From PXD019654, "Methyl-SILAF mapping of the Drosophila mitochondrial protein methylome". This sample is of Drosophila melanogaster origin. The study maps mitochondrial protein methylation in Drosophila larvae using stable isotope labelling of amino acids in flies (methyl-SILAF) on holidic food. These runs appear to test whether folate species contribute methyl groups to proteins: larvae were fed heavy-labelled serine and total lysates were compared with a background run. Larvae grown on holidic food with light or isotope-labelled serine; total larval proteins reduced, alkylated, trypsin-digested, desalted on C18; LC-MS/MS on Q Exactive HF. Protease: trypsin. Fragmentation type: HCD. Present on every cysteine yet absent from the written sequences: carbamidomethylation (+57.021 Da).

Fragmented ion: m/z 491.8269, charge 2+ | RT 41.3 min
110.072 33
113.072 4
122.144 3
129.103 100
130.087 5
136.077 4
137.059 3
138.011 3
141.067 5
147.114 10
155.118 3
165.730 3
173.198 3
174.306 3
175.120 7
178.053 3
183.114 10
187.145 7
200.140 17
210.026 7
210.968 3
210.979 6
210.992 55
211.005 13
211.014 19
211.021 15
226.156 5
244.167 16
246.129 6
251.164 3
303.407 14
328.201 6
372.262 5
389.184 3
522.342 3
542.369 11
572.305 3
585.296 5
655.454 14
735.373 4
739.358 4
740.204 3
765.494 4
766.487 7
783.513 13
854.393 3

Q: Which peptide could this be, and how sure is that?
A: AKQLGLKPK [0.99]

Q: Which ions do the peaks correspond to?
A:
129.103 → y1-H2O
200.140 → b2
244.167 → y2
655.454 → y6
783.513 → y7
542.369 → y5
147.114 → y1
183.114 → b2-NH3
766.487 → y7-NH3
328.201 → b3
372.262 → y3
130.087 → y1-NH3
226.156 → y2-H2O